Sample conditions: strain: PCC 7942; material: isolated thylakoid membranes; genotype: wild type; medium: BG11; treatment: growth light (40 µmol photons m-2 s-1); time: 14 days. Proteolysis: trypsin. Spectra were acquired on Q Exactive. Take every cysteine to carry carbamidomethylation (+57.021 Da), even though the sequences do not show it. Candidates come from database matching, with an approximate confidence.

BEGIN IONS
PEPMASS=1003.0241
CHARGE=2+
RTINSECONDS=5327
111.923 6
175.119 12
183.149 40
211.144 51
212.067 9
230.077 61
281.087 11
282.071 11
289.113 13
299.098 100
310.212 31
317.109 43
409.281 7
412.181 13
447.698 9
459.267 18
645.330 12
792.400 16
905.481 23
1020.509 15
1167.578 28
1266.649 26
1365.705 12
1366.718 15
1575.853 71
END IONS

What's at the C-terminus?
Arginine, written R.

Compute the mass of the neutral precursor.
By the relation M = (m/z − 1.00728) × 2, M is 2004.034 Da.

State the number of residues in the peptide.
Its length is 18 residues.

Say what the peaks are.
y1 175.119 | y4 459.267 | y6 645.330 | y7 792.400 | y8 905.481 | y9 1020.509 | y10 1167.578 | y11 1266.649 | y12 1365.705 | y14 1575.853 | b2 230.077 | b3 317.109 | b2-H2O 212.067 | b3-H2O 299.098 | b4-H2O 412.181 | a3 289.113 | int(IP-CO) 183.149 | int(IP) 211.144 | int(PIV) 310.212 | int(PIVV) 409.281 | y12 iso1 1366.718

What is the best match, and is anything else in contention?
DNSIPIVVFDLFGEGNIR, secure, 99%